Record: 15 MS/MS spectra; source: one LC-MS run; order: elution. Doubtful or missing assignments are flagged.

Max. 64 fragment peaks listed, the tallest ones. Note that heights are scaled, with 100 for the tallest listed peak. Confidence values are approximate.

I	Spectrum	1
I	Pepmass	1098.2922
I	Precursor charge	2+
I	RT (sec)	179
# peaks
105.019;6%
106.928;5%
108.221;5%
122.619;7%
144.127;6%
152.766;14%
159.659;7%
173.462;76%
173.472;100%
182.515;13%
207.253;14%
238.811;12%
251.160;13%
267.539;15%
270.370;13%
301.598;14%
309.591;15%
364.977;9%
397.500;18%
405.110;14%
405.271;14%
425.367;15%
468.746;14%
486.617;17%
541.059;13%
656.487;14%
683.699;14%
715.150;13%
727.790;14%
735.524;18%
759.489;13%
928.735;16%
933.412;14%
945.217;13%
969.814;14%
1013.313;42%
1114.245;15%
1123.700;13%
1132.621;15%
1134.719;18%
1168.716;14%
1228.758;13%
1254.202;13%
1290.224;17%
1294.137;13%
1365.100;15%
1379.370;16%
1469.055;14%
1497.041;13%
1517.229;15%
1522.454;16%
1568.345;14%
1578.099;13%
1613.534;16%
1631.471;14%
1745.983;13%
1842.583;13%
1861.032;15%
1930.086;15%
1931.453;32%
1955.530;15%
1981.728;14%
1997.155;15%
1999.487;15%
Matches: unassigned
Neutral mass: 2194.570 Da

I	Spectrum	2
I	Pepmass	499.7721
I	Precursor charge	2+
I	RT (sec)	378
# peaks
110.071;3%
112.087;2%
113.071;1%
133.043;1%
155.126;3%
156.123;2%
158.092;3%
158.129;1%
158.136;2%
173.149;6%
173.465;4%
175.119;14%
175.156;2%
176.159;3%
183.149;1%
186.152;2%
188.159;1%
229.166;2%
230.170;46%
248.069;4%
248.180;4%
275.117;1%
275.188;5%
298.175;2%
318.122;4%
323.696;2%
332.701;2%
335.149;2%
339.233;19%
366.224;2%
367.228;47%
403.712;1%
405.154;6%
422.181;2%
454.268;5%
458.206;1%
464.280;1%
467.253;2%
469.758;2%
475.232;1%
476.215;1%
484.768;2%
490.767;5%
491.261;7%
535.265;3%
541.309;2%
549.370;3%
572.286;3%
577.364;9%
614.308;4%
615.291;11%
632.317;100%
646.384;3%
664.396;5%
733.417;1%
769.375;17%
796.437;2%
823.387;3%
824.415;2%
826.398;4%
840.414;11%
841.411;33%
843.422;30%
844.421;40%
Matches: no peptide assigned
Neutral mass: 997.530 Da

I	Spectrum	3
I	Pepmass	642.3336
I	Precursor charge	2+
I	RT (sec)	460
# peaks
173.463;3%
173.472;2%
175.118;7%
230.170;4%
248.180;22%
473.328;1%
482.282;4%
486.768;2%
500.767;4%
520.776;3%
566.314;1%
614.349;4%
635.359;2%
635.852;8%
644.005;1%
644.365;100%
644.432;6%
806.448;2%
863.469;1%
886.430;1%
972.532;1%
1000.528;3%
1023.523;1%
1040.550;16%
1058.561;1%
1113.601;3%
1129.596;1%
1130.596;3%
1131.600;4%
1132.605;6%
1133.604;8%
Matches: unidentified
Neutral mass: 1282.653 Da

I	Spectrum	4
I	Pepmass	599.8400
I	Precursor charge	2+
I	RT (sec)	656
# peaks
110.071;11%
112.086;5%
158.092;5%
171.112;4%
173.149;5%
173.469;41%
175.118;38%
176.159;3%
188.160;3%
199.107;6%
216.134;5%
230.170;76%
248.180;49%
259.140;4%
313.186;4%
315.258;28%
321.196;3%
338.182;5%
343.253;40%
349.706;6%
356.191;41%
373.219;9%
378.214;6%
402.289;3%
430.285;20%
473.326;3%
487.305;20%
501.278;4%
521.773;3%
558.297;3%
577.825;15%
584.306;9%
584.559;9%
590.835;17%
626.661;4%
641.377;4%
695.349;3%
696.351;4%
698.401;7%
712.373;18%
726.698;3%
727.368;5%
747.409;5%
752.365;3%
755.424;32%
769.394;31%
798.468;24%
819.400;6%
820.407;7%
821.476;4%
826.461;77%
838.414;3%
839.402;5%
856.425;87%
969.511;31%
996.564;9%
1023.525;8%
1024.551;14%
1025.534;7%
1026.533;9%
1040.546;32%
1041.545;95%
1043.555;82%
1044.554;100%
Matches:
1. [+229.1629]-LSGPGGGAPTR, 0.99
Molecular formula: C48[13C]4H88N15[15N]O16
Precursor error: -1.2 ppm
Explained intensity: 52%
Bond coverage: 8 of 10
Neutral mass: 1197.665 Da
Identified fragments: 112.086 is imm. R-NH3 | 158.092 is y1-NH3 | 171.112 is int. PT-CO | 175.118 is y1 | 199.107 is int. PT | 230.170 is cleaved tag | 259.140 is y2-NH3 | 315.258 is a1 | 343.253 is b1 | 356.191 is y3-NH3 | 373.219 is y3 | 402.289 is a2 | 430.285 is b2 | 487.305 is b3 | 501.278 is y5 | 558.297 is y6 | 590.835 is precursor-H2O^2 | 641.377 is b5 | 695.349 is y8-NH3 | 698.401 is b6 | 712.373 is y8 | 752.365 is y9-NH3 | 755.424 is b7 | 769.394 is y9 | 798.468 is a8 | 826.461 is b8 | 838.414 is y10-H2O | 839.402 is y10-NH3 | 856.425 is y10 | 996.564 is a10 | 1024.551 is b10

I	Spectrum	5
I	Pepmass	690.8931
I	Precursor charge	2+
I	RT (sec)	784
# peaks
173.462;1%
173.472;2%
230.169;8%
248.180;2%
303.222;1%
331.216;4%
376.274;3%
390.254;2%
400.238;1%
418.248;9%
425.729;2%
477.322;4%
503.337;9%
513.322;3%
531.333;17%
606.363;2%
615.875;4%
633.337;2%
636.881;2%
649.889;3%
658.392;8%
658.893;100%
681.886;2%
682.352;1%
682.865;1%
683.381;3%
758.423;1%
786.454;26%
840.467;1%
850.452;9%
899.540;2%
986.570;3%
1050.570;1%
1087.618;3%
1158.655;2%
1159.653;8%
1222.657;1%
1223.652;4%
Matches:
1. [+229.1629]-TSIPM[+15.9949]ETK[+229.1629], 0.99
Molecular formula: C54[13C]8H107N11[15N]2O19S
Precursor error: -1.4 ppm
Explained intensity: 81%
Bond coverage: 6 of 7
Neutral mass: 1379.772 Da
Identified fragments: 230.169 is cleaved tag | 303.222 is a1 | 331.216 is b1 | 376.274 is y1 | 390.254 is a2 | 400.238 is b2-H2O | 418.248 is b2 | 425.729 is y5^2 | 477.322 is y2 | 503.337 is a3 | 513.322 is b3-H2O | 531.333 is b3 | 606.363 is y3 | 658.893 is precursor-CH4SO^2 | 681.886 is precursor-H2O^2 | 786.454 is y5-CH4SO | 840.467 is b6-CH4SO | 850.452 is y5 | 899.540 is y6-CH4SO | 986.570 is y7-CH4SO | 1050.570 is y7

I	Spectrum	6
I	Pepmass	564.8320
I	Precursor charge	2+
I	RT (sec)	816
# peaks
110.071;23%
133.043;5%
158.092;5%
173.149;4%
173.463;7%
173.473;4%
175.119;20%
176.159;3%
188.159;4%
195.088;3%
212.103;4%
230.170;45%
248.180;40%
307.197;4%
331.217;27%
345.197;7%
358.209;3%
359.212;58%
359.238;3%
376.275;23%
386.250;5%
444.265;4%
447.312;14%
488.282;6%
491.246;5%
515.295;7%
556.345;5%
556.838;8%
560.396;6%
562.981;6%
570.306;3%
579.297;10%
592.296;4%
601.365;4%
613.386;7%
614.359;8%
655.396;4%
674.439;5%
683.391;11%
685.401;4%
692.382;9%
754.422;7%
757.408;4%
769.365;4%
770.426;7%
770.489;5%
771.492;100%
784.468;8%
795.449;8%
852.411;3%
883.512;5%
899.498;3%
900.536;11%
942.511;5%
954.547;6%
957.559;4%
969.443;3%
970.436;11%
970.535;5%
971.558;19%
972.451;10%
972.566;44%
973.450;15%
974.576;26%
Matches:
1. [+229.1629]-DVAPTGLAR, 0.90
Molecular formula: C46[13C]4H86N13[15N]O15
Precursor error: -0.6 ppm
Explained intensity: 17%
Bond coverage: 6 of 8
Neutral mass: 1127.649 Da
Identified fragments: 158.092 is y1-NH3 | 175.119 is y1 | 230.170 is cleaved tag | 345.197 is b1 | 359.238 is y3 | 444.265 is b2 | 515.295 is b3 | 614.359 is y6 | 685.401 is y7 | 770.426 is b6 | 784.468 is y8 | 883.512 is b7 | 954.547 is b8

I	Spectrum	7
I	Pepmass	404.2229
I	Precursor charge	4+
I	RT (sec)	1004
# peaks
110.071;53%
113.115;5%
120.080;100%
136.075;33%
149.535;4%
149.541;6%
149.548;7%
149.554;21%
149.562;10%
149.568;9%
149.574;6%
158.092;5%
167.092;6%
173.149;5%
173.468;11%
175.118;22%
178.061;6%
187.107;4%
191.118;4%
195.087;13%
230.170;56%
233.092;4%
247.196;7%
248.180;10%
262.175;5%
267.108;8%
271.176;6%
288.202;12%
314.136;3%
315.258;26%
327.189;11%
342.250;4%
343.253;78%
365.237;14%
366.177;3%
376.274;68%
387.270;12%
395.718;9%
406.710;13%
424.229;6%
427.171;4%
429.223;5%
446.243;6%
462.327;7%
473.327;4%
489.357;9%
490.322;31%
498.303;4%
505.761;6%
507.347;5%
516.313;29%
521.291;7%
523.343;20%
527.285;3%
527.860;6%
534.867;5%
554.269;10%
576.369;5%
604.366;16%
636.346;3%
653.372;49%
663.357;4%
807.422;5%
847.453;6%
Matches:
1. [+229.1629]-LFNYGHHEVLR, 0.99
Molecular formula: C72[13C]4H113N20[15N]O18
Precursor error: -3.2 ppm
Explained intensity: 68%
Bond coverage: 10 of 10
Neutral mass: 1612.862 Da
Identified fragments: 110.071 is imm. H | 120.080 is imm. F | 136.075 is imm. Y | 158.092 is y1-NH3 | 167.092 is int. GH-CO | 175.118 is y1 | 195.087 is int. GH | 230.170 is cleaved tag | 267.108 is int. HE | 271.176 is y2-NH3 | 288.202 is y2 | 315.258 is a1 | 327.189 is y5^2 | 343.253 is b1 | 366.177 is int. HEV | 387.270 is y3 | 395.718 is y6^2 | 424.229 is y7^2 | 462.327 is a2 | 490.322 is b2 | 498.303 is y4-H2O | 505.761 is y8^2 | 516.313 is y4 | 554.269 is y9-NH3^2 | 576.369 is a3 | 604.366 is b3 | 636.346 is y5-NH3 | 653.372 is y5 | 807.422 is b5-NH3 | 847.453 is y7

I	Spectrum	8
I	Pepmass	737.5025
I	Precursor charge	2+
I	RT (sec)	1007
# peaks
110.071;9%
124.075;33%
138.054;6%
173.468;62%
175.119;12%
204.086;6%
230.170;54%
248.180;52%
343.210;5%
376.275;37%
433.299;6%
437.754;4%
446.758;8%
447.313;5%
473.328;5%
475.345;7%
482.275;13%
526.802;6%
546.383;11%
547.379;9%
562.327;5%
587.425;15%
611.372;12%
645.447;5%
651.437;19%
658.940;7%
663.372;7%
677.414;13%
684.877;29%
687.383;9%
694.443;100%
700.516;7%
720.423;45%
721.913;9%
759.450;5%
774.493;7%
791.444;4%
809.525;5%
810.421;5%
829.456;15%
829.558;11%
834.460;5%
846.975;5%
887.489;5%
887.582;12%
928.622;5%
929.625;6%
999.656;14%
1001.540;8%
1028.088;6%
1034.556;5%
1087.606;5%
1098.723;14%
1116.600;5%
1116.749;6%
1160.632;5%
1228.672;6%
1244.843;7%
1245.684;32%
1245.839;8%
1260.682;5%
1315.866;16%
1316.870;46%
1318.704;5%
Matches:
1. [+229.1629]-K[+229.1629]IEVAVK[+229.1629], 0.99
Molecular formula: C60[13C]12H127N12[15N]3O16
Precursor error: +0.4 ppm
Explained intensity: 21%
Bond coverage: 6 of 6
Neutral mass: 1472.990 Da
Identified fragments: 230.170 is cleaved tag | 376.275 is y1 | 475.345 is y2 | 546.383 is y3 | 587.425 is b1 | 645.447 is y4 | 700.516 is b2 | 774.493 is y5 | 829.558 is b3 | 887.582 is y6 | 928.622 is b4 | 999.656 is b5 | 1098.723 is b6

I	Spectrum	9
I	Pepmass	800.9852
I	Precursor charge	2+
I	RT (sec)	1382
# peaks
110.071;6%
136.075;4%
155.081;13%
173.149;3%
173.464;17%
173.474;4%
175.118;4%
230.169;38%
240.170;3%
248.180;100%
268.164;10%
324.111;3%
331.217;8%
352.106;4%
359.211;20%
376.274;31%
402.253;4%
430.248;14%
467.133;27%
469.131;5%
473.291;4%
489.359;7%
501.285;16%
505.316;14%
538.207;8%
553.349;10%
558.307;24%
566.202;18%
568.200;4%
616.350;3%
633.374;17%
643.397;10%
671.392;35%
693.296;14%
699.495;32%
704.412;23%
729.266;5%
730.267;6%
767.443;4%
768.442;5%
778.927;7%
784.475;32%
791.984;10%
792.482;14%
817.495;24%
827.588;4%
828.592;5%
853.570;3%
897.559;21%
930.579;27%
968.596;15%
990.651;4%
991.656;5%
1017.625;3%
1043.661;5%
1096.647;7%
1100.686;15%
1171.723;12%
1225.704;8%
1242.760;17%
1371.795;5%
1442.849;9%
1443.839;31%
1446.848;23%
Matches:
1. [+229.1629]-EAAGIILAQEK[+229.1629], 0.99
Molecular formula: C66[13C]8H127N15[15N]2O21
Precursor error: -2.7 ppm
Explained intensity: 53%
Bond coverage: 10 of 10
Neutral mass: 1599.956 Da
Identified fragments: 230.169 is cleaved tag | 331.217 is a1 | 359.211 is b1 | 376.274 is y1 | 402.253 is a2 | 430.248 is b2 | 473.291 is a3 | 501.285 is b3 | 505.316 is y2 | 558.307 is b4 | 616.350 is y3-NH3 | 633.374 is y3 | 643.397 is a5 | 671.392 is b5 | 704.412 is y4 | 784.475 is b6 | 791.984 is precursor-H2O^2 | 792.482 is precursor-H2O^2 isotope | 817.495 is y5 | 897.559 is b7 | 930.579 is y6 | 968.596 is b8 | 1043.661 is y7 | 1096.647 is b9 | 1100.686 is y8 | 1171.723 is y9 | 1225.704 is b10 | 1242.760 is y10

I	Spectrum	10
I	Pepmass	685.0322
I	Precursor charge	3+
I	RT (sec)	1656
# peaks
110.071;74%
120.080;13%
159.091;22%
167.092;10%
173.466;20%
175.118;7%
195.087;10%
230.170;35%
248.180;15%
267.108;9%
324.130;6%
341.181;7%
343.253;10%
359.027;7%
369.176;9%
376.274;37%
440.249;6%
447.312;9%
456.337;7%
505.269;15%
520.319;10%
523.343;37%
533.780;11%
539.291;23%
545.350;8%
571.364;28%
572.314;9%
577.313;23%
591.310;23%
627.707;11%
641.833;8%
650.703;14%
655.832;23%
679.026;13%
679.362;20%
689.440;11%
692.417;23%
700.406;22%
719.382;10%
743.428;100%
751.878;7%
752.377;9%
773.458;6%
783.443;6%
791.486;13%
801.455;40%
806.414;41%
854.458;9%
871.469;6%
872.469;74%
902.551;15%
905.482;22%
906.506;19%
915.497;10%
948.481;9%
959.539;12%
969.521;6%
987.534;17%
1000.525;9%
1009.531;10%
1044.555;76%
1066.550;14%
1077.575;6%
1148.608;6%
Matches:
1. [+229.1629]-LLDETWGHEGYFK[+229.1629], 0.99
Molecular formula: C91[13C]8H143N19[15N]2O26
Precursor error: +1.2 ppm
Explained intensity: 66%
Bond coverage: 11 of 12
Neutral mass: 2052.075 Da
Identified fragments: 110.071 is imm. H | 120.080 is imm. F | 159.091 is imm. W | 167.092 is int. GH-CO | 195.087 is int. GH | 230.170 is cleaved tag | 267.108 is int. HE | 324.130 is int. GHE | 343.253 is b1 | 376.274 is y1 | 456.337 is b2 | 505.269 is y6^2 | 523.343 is y2 | 533.780 is y7^2 | 571.364 is b3 | 591.310 is b8^2 | 655.832 is b9^2 | 679.026 is precursor-H2O^3 | 679.362 is precursor-H2O^3 isotope | 700.406 is b4 | 743.428 is y4 | 773.458 is a5 | 783.443 is b5-H2O | 801.455 is b5 | 854.458 is y5-H2O | 872.469 is y5 | 959.539 is a6 | 969.521 is b6-H2O | 987.534 is b6 | 1009.531 is y6 | 1044.555 is b7 | 1066.550 is y7

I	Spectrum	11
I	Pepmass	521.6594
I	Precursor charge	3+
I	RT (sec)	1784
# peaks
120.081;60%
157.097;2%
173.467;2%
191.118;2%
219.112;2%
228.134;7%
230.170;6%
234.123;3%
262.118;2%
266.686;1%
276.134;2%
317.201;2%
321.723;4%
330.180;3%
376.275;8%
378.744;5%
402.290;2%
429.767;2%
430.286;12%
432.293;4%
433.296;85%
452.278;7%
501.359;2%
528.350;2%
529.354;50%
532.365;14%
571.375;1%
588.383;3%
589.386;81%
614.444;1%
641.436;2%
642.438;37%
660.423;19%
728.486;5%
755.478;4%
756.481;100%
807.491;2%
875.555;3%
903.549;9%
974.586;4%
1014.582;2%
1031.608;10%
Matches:
1. [+229.1629]-SIVLNFAGVGK[+229.1629], 0.99
Molecular formula: C67[13C]8H125N15[15N]2O18
Precursor error: -2.2 ppm
Explained intensity: 93%
Bond coverage: 10 of 10
Neutral mass: 1561.956 Da
Identified fragments: 120.081 is imm. F | 157.097 is int. GV | 191.118 is int. FA-CO | 219.112 is int. FA | 228.134 is int. LN | 230.170 is cleaved tag | 234.123 is int. NF-CO | 262.118 is int. NF | 266.686 is y3^2 | 276.134 is int. FAG | 317.201 is b1 | 376.275 is y1 | 402.290 is a2 | 430.286 is b2 | 433.296 is y2 | 501.359 is a3 | 529.354 is b3 | 532.365 is y3 | 571.375 is y4-H2O | 589.386 is y4 | 614.444 is a4 | 642.438 is b4 | 660.423 is y5 | 728.486 is a5 | 756.481 is b5 | 807.491 is y6 | 875.555 is a6 | 903.549 is b6 | 974.586 is b7 | 1014.582 is b8-NH3 | 1031.608 is b8

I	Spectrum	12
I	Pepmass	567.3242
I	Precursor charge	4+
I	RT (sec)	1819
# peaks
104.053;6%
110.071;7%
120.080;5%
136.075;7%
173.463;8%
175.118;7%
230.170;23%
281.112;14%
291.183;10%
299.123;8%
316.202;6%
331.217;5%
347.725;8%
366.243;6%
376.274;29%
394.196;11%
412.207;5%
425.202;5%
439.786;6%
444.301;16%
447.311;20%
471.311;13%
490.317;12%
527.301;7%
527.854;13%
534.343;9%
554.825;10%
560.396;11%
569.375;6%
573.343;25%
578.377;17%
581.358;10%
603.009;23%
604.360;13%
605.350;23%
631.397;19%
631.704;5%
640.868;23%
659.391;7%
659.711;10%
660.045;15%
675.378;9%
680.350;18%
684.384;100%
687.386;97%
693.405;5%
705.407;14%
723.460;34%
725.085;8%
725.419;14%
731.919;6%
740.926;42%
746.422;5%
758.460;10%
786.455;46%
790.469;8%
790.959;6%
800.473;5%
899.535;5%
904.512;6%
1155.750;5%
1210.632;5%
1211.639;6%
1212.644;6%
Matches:
1. [+229.1629]-TLENVLSATAK[+229.1629]PNFFR, 0.90
Molecular formula: C98[13C]8H170N24[15N]2O28
Precursor error: -9.3 ppm
Explained intensity: 51%
Bond coverage: 11 of 15
Neutral mass: 2265.268 Da
Identified fragments: 120.080 is imm. F | 175.118 is y1 | 230.170 is cleaved tag | 331.217 is b1 | 444.301 is b2 | 554.825 is y7^2 | 573.343 is b3 | 605.350 is y8^2 | 640.868 is y9^2 | 659.391 is a4 | 675.378 is y10-H2O^2 | 680.350 is y5 | 684.384 is y10^2 | 687.386 is b4 | 731.919 is y11-H2O^2 | 740.926 is y11^2 | 758.460 is a5 | 786.455 is b5 | 899.535 is b6

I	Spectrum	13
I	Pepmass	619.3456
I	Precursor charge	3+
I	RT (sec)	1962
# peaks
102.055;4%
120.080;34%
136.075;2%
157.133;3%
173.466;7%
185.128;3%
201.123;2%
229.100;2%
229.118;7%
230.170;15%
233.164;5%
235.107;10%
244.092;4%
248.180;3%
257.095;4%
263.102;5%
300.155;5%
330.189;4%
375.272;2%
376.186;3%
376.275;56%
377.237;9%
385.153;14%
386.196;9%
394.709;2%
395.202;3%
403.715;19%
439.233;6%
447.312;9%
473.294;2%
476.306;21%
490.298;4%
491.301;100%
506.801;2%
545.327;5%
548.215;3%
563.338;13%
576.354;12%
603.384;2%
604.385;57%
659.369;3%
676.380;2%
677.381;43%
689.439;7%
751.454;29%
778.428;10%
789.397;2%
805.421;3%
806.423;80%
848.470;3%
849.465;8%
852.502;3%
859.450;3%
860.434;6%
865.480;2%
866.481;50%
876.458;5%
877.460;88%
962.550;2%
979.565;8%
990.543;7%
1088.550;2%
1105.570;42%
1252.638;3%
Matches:
1. [+229.1629]-FVSNEAIDFLDK[+229.1629], 0.99
Molecular formula: C80[13C]8H136N16[15N]2O25
Precursor error: +0.9 ppm
Explained intensity: 85%
Bond coverage: 11 of 11
Neutral mass: 1855.015 Da
Identified fragments: 102.055 is imm. E | 120.080 is imm. F | 157.133 is int. AI-CO | 185.128 is int. AI | 201.123 is int. ID-CO | 229.118 is int. ID | 230.170 is cleaved tag | 235.107 is int. DF-CO | 244.092 is int. NE | 263.102 is int. DF | 300.155 is int. AID | 376.186 is int. IDF | 376.275 is y1 | 377.237 is b1 | 473.294 is y2-H2O | 476.306 is b2 | 491.301 is y2 | 545.327 is b3-H2O | 563.338 is b3 | 604.385 is y3 | 659.369 is b4-H2O | 677.381 is b4 | 751.454 is y4 | 778.428 is a5 | 789.397 is b5-NH3 | 806.423 is b5 | 848.470 is y5-H2O | 849.465 is a6 | 859.450 is b6-H2O | 860.434 is b6-NH3 | 866.481 is y5 | 877.460 is b6 | 962.550 is a7 | 979.565 is y6 | 990.543 is b7 | 1088.550 is b8-NH3 | 1105.570 is b8 | 1252.638 is b9

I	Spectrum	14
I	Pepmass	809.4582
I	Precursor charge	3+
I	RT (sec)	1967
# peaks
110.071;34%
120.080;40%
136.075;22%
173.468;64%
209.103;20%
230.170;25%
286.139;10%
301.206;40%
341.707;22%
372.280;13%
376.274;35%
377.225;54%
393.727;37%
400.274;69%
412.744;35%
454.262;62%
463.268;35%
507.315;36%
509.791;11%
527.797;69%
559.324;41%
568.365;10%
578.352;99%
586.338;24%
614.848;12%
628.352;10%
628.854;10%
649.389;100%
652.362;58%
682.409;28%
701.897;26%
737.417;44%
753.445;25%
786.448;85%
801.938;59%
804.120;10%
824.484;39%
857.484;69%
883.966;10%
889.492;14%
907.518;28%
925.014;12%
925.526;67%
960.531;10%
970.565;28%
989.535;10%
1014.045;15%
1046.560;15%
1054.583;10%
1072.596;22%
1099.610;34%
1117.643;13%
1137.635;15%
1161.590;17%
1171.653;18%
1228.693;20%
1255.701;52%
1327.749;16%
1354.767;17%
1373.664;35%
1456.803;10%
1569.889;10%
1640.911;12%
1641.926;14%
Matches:
1. [+229.1629]-AVPANAATFVGVELAHAAMK[+229.1629], 0.99
Molecular formula: C104[13C]8H182N26[15N]2O29S
Precursor error: -1.2 ppm
Explained intensity: 65%
Bond coverage: 18 of 19
Neutral mass: 2425.353 Da
Identified fragments: 110.071 is imm. H | 120.080 is imm. F | 209.103 is int. AH | 230.170 is cleaved tag | 286.139 is int. GVE | 301.206 is b1 | 372.280 is a2 | 376.274 is y1 | 393.727 is y5^2 | 400.274 is b2 | 507.315 is y2 | 568.365 is b4 | 578.352 is y3 | 628.352 is y10^2 | 628.854 is y10^2 isotope | 649.389 is y4 | 682.409 is b5 | 753.445 is b6 | 786.448 is y5 | 801.938 is y13^2 | 824.484 is b7 | 857.484 is y6 | 889.492 is b16^2 | 907.518 is b8-H2O | 925.014 is b17^2 | 925.526 is b8 | 960.531 is b18^2 | 970.565 is y7 | 1014.045 is y18^2 | 1054.583 is b9-H2O | 1072.596 is b9 | 1099.610 is y8 | 1171.653 is b10 | 1228.693 is b11 | 1255.701 is y10 | 1327.749 is b12 | 1354.767 is y11 | 1456.803 is b13 | 1569.889 is b14 | 1640.911 is b15 | 1641.926 is b15 isotope
Probable co-eluting peptide: [+229.1629]-K[+229.1629]GENMVWVAEYVPDDGPAEIVAFSR (4+, m/z 810.17): 989.535 is y9 | 1046.560 is y10 | 1117.643 is b6 | 1161.590 is y11 | 1373.664 is y13

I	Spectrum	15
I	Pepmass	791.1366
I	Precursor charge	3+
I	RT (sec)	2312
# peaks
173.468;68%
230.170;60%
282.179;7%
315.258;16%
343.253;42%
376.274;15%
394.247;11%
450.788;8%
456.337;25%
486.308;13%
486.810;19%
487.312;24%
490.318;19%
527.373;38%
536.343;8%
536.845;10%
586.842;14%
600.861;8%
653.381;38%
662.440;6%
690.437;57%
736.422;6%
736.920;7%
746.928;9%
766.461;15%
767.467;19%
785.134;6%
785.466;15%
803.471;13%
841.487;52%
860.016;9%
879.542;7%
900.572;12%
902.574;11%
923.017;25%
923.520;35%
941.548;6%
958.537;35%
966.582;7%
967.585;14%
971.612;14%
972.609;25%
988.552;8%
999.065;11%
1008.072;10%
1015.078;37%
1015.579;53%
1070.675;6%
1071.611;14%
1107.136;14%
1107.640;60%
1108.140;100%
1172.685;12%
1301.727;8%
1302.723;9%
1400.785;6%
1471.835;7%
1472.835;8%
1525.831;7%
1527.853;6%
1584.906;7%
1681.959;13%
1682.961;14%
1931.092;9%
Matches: not identified
Neutral mass: 2370.388 Da

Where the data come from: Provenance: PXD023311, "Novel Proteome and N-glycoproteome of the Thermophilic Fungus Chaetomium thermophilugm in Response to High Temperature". The sample material stems from Thermochaetoides thermophila. Enzymatic digestion was performed using trypsin. The measurements used Q Exactive Plus as the mass spectrometer and HCD for fragmentation.